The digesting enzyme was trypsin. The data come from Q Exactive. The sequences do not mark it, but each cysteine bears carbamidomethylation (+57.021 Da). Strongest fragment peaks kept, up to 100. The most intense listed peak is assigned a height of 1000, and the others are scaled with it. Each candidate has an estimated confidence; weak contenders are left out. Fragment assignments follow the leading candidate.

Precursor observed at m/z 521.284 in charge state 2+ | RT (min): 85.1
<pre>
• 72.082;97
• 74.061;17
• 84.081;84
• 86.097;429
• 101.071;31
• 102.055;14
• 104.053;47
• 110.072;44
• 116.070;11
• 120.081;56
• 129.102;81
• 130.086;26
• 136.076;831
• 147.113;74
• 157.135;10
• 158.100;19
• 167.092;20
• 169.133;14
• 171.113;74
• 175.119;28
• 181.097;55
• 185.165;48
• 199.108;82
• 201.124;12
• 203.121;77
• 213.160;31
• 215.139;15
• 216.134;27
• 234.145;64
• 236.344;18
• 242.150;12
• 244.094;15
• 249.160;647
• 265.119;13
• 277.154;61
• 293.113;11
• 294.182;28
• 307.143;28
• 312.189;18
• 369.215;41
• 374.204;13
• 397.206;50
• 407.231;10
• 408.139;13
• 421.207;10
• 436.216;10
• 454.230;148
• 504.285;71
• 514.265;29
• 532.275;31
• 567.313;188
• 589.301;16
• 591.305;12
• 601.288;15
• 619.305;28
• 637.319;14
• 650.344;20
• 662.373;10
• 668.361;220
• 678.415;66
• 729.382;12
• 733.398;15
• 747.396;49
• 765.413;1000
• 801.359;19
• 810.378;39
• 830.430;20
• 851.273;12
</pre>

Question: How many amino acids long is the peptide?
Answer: Length: 9 residues.

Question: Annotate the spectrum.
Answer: {"765.413": "y7", "136.076": "immonium Y", "249.160": "a2", "86.097": "immonium L/I", "668.361": "y6", "567.313": "y5", "454.230": "y4", "84.081": "immonium K-NH3", "199.108": "int. PT", "129.102": "y1-H2O", "147.113": "y1", "171.113": "int. LG", "234.145": "y2", "277.154": "b2", "181.097": "int. PT-H2O", "397.206": "y3", "747.396": "y7-H2O", "369.215": "int. PTLG", "532.275": "int. PTLGY", "294.182": "int. LPT-H2O", "619.305": "int. PTLGYS", "216.134": "y2-H2O", "130.086": "y1-NH3", "650.344": "y6-H2O", "312.189": "int. LPT", "74.061": "immonium T", "215.139": "int. TL", "374.204": "b3", "436.216": "y4-H2O", "421.207": "int. LGYS"}

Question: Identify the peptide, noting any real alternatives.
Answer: YLPTLGYSK (very strong, 99%)

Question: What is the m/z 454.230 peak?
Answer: The m/z 454.230 peak is y4, meaning the last 4 residues (GYSK), charge 1+.

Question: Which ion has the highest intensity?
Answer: m/z 765.413: y7, the last 7 residues (PTLGYSK), charge 1+.

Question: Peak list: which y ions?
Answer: y1, y2, y3, y4, y5, y6 and y7.